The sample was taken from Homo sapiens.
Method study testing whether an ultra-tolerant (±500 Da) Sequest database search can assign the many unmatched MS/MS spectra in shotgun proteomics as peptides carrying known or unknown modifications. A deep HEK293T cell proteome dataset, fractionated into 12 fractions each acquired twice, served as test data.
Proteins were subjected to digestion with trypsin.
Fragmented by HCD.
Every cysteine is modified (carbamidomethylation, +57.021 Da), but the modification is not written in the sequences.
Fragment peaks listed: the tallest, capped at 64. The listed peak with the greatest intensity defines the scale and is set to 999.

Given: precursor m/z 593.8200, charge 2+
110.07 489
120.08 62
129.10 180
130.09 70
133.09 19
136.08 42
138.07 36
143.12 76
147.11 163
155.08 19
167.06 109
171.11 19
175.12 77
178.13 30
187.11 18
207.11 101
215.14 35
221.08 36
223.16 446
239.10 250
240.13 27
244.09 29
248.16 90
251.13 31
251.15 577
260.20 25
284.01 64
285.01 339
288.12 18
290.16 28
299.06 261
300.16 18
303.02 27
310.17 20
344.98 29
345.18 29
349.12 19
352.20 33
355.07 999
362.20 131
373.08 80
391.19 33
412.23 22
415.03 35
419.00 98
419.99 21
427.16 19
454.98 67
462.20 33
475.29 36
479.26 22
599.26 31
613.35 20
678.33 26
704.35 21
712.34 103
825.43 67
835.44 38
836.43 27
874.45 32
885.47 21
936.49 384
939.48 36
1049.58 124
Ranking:
- HLTSCLLNTK (0.90)
Theoretical neutral mass: 1185.6176 Da | Mass error: +6.6 ppm | Backbone bonds with an ion: 8 of 9 | Taxon: Homo sapiens | Order not fixed by the main ion series: S4-C5
Assignments: 147.11: y1, 248.16: y2, 362.20: y3, 475.29: y4, 835.44: y7, 936.49: y8, 1049.58: y9, 251.15: b2, 352.20: b3, 599.26: b5, 712.34: b6, 825.43: b7, 939.48: b8, 129.10: y1-H2O, 130.09: y1-NH3, 345.18: y3-NH3, 223.16: a2, 215.14: int. LT, 349.12: int. TSC, 462.20: int. LTSC, 110.07: Imm-H